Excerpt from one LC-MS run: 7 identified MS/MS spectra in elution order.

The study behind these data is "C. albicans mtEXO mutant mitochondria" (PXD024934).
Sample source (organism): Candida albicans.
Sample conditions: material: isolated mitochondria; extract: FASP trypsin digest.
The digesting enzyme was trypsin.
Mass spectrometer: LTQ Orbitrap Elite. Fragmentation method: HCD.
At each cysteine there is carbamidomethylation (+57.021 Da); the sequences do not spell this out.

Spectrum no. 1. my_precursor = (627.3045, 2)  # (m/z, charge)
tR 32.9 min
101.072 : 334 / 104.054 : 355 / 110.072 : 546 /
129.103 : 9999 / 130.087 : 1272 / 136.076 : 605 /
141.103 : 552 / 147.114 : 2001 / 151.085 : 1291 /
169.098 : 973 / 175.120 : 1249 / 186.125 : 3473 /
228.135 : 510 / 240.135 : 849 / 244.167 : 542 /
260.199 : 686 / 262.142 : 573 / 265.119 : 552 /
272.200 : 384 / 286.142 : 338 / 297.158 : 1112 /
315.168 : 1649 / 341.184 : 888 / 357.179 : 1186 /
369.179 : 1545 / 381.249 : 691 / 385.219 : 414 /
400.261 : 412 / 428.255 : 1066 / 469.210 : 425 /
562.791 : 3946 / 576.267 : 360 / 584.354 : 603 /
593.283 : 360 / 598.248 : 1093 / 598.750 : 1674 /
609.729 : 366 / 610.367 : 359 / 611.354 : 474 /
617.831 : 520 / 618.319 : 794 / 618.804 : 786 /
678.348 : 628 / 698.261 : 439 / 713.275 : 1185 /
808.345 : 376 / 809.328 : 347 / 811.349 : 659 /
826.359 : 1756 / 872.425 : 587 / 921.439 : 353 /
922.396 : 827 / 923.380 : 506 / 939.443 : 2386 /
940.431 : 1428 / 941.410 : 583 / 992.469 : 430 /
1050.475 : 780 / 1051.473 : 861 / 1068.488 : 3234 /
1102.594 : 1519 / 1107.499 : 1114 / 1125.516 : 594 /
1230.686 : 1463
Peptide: GKELLDEANDK with a sodium ion in place of a proton (+21.982 Da); the site is not settled
Confidence: 90%
Protein's organism: Candida albicans
Fragment assignments: y1-18 = 129.103, b2 = 186.125, y9 = 1068.488, y8 = 939.443, y1 = 147.114, y7 = 826.359, b3 = 315.168, y1-17 = 130.087, y6 = 713.275, b10 = 1107.499, b3-18 = 297.158, b4 = 428.255, b2-17 = 169.098, y9-18 iso1 = 1051.473, y9-18 = 1050.475, b6 = 678.348, y2 = 262.142, b9 = 992.469, y7-18 = 808.345, y5 = 576.267, y8-18 = 921.439, y7-17 = 809.328

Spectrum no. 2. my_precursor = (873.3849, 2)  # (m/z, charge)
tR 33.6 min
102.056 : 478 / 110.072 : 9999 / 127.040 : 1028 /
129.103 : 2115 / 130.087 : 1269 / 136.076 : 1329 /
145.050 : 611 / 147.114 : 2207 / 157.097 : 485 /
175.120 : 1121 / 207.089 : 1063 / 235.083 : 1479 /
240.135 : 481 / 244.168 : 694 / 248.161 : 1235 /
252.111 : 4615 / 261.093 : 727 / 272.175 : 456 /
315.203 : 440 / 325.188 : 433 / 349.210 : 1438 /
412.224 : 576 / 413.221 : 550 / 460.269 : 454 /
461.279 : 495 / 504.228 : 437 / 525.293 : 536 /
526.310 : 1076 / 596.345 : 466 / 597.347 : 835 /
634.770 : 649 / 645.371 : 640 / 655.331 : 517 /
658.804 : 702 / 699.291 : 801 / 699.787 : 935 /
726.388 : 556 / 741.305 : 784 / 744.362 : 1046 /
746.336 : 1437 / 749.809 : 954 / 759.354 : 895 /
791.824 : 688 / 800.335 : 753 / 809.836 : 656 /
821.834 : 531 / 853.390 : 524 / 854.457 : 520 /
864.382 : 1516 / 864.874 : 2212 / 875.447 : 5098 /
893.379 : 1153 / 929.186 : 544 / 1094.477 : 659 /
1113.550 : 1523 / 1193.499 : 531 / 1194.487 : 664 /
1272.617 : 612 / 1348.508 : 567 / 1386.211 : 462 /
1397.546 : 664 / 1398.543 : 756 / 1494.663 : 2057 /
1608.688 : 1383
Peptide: HNSTLNADTEYETTK and a sodium ion in place of a proton (+21.982 Da), position not fixed by the fragments
Confidence: 90%
Protein's organism: Candida albicans
Fragment assignments: immonium H = 110.072, b2 = 252.111, prec-17^2+ = 864.874, y1 = 147.114, y1-18 = 129.103, y13 = 1494.663, prec-18^2+ = 864.382, b2-17 = 235.083, y3 = 349.210, y14 = 1608.688, immonium Y = 136.076, y1-17 = 130.087, y2 = 248.161, y7 = 893.379, b13^2+ = 749.809, b12^2+ iso1 = 699.787, b12^2+ = 699.291, b13-17^2+ = 741.305, b12 iso1 = 1398.543, b14^2+ = 800.335, b14-17^2+ = 791.824, b12 = 1397.546, b11^2+ = 634.770, y10 = 1193.499, b8 = 853.390, immonium E = 102.056

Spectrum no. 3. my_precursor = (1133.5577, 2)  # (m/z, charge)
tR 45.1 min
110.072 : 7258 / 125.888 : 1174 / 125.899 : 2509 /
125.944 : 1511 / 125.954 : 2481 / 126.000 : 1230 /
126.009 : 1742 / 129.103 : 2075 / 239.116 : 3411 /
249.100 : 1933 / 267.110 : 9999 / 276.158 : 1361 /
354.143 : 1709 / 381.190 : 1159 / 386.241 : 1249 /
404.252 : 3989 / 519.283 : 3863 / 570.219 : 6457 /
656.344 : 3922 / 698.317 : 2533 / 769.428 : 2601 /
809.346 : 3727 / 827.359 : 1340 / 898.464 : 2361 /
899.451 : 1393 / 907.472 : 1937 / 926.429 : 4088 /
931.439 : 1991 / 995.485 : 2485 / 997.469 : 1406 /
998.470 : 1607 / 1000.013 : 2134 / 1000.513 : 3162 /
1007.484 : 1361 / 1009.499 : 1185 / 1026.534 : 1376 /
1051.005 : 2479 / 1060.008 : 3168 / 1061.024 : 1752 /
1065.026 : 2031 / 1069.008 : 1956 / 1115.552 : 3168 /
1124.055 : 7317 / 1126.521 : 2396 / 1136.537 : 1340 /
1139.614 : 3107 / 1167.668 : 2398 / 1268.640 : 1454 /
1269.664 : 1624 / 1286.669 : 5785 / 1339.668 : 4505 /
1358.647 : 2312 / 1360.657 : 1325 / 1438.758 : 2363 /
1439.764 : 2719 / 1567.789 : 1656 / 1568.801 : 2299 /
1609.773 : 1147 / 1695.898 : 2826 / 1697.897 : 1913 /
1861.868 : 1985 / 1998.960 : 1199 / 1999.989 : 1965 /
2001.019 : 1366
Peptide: HESTDKEVAELQELHDKEK via the M+1 peak
Confidence: 99%
Protein's organism: Candida albicans
Order not fixed by the main ion series: H1-E2, T4-D5
Fragment assignments: b2 = 267.110, prec-18^2+ = 1124.055, immonium H = 110.072, b5 = 570.219, y11 = 1339.668, b8 = 926.429, y3 = 404.252, y5 = 656.344, y4 = 519.283, b7-18 = 809.346, a2 = 239.116, b18^2+ = 1060.008, y17^2+ iso1 = 1000.513, y9 = 1139.614, y14 = 1695.898, y12 iso1 = 1439.764, y6 = 769.428, b6 = 698.317, b17^2+ = 995.485, b18-18^2+ = 1051.005, b10 = 1126.521, y12 = 1438.758, y7 = 898.464, y13 iso1 = 1568.801, y17^2+ = 1000.013, y1-18 = 129.103, b16^2+ = 931.439, b16 = 1861.868, b2-18 = 249.100, b3 = 354.143, y13 = 1567.789, b9 iso1 = 998.470, y10 = 1268.640, b9 = 997.469, y8 = 1026.534, y2 = 276.158, b7 = 827.359, y3-18 = 386.241, y8-17 = 1009.499, int HDK = 381.190, b14 = 1609.773

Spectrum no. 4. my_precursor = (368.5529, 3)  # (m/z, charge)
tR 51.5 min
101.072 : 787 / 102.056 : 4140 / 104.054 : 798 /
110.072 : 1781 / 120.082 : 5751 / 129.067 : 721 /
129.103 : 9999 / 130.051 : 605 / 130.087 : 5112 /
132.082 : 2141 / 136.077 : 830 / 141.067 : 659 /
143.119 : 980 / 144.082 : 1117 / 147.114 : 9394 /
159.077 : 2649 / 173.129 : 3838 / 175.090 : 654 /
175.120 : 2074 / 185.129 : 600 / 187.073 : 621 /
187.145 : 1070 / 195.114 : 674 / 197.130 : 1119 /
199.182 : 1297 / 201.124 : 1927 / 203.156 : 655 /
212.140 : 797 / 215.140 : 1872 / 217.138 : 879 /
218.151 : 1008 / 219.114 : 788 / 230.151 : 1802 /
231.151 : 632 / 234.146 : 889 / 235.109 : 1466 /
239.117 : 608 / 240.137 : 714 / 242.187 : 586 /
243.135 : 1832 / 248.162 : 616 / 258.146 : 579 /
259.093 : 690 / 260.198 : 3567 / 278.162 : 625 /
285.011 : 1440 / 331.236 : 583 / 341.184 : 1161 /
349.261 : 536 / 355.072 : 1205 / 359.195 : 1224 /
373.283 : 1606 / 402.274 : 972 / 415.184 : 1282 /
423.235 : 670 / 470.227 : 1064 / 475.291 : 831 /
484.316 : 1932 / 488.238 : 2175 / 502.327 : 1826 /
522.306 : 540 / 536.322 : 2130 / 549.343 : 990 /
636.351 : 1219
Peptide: TKEEIELLK via the M+1 peak
Confidence: 99%
Protein's organism: Candida albicans
Order not fixed by the main ion series: T1-K2
Fragment assignments: y1-18 = 129.103, y1 = 147.114, y1-17 = 130.087, immonium E = 102.056, y2 = 260.198, b4 = 488.238, y4-18 = 484.316, y4 = 502.327, b2 = 230.151, y3 = 373.283, b3 = 359.195, b3-18 = 341.184, y3^2+ = 187.145, b4-18 = 470.227, b2-18 = 212.140, y2-18 = 242.187

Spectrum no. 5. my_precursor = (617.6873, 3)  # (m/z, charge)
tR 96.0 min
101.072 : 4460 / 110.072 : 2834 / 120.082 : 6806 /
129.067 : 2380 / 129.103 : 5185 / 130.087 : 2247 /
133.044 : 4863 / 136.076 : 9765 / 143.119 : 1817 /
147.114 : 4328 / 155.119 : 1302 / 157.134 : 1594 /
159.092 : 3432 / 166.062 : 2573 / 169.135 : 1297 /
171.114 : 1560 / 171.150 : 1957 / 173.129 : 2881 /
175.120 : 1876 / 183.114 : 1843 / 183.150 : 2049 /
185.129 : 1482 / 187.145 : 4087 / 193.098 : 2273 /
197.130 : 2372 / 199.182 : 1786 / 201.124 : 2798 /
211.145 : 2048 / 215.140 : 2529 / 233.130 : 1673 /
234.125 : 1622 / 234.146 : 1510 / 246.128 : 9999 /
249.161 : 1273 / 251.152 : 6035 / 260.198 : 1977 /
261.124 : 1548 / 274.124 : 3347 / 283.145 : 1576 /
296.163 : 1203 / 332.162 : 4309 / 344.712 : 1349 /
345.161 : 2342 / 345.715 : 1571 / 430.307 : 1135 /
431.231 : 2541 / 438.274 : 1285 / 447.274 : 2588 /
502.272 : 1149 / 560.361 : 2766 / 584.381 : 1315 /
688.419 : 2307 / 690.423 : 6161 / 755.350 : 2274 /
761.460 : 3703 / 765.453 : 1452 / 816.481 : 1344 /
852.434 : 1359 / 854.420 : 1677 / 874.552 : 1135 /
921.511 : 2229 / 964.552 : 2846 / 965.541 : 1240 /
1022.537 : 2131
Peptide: IHPVIQQCLAPYAVLK via the M+1 peak
Confidence: 99%
Protein's organism: Candida albicans
Order not fixed by the main ion series: I1-H2, P3-V4, P11-Y12, A13-V14
Fragment assignments: immonium Y = 136.076, y6 = 690.423, b2 = 251.152, y1-18 = 129.103, immonium C(cam) = 133.044, immonium Q = 101.072, y1 = 147.114, int APY = 332.162, y7 = 761.460, immonium H = 110.072, b5 = 560.361, b4 = 447.274, int PYAV = 431.231, int CLA = 345.161, b6 = 688.419, y1-17 = 130.087, y2 = 260.198, y6^2+ = 345.715, b6^2+ = 344.712, b7 = 816.481, int PVIQ = 438.274, y8 = 874.552, y4 = 430.307

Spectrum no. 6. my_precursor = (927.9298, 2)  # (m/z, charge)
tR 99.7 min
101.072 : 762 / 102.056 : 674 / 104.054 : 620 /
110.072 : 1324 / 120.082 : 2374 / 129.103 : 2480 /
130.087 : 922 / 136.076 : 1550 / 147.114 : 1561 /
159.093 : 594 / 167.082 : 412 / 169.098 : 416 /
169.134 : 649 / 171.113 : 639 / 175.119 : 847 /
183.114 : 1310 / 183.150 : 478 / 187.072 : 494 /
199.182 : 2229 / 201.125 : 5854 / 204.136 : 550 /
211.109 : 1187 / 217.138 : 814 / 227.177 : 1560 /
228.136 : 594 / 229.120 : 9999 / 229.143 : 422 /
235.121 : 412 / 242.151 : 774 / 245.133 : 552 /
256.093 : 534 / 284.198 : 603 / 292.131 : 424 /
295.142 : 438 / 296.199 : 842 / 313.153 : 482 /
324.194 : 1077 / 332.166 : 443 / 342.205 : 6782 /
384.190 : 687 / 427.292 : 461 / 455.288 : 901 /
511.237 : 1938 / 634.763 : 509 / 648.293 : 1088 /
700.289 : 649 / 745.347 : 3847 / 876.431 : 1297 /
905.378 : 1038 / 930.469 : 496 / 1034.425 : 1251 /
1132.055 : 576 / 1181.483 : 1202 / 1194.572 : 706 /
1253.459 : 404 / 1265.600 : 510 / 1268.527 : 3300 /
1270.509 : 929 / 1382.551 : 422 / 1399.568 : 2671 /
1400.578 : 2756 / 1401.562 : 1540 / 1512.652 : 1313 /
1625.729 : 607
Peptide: EVIIMSFECPHCGFK via the M+1 peak
Confidence: 99%
Protein's organism: Candida albicans
Order not fixed by the main ion series: E1-V2, C12-F14
Fragment assignments: b2 = 229.120, b3 = 342.205, a2 = 201.125, y6 = 745.347, y10 = 1268.527, y11 iso1 = 1400.578, y11 = 1399.568, y1-18 = 129.103, immonium F = 120.082, int II-28 = 199.182, y4 = 511.237, y1 = 147.114, int II = 227.177, immonium H = 110.072, y12 = 1512.652, y8 = 1034.425, y9 = 1181.483, b2-18 = 211.109, y5 = 648.293, b3-18 = 324.194, y7 = 905.378, y1-17 = 130.087, b4 = 455.288, int IM-28 = 217.138, a1 = 102.056, y11^2+ = 700.289, immonium M = 104.054, y13 = 1625.729, int IM = 245.133, y10^2+ = 634.763, a4 = 427.292, int IMS = 332.166, y11-17 = 1382.551, int PH = 235.121

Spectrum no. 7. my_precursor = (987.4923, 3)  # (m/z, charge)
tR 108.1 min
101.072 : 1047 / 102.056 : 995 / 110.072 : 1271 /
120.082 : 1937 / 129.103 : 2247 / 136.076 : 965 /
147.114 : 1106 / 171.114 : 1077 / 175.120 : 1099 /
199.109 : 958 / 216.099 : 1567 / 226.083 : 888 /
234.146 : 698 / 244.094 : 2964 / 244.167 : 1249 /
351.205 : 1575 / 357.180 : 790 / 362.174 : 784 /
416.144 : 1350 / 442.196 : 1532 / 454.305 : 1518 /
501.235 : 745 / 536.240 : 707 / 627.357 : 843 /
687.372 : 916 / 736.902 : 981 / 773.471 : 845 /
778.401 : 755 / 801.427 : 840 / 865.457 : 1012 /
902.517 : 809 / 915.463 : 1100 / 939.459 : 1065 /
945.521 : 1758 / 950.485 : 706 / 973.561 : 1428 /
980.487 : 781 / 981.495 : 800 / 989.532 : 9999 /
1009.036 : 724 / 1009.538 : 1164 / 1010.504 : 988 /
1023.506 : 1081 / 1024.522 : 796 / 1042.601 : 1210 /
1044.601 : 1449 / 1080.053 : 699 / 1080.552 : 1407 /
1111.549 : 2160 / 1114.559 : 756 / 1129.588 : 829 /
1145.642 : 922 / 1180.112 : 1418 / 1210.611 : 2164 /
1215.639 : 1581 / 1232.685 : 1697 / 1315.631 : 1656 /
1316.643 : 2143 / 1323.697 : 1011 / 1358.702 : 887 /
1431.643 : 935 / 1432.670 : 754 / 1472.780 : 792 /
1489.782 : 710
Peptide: NEDGLATVLSHELSHQLAQHSSEQLSK via the M+2 peak
Confidence: 90%
Protein's organism: Candida albicans
Order not fixed by the main ion series: N1-E2, D3-G4, S10-L17, A18-Q19, S21-L25
Fragment assignments: b2 = 244.094, y1-18 = 129.103, y11-17 = 1210.611, y22^2+ = 1215.639, a2 = 216.099, y21^2+ = 1180.112, y19^2+ iso1 = 1080.552, b4 = 416.144, immonium H = 110.072, y1 = 147.114, y8 = 915.463, y18^2+ = 1023.506, immonium Q = 101.072, immonium E = 102.056, b2-18 = 226.083, y20^2+ = 1129.588, int DGLA = 357.180, y10 = 1114.559, y7 = 778.401, y19^2+ = 1080.053, y2 = 234.146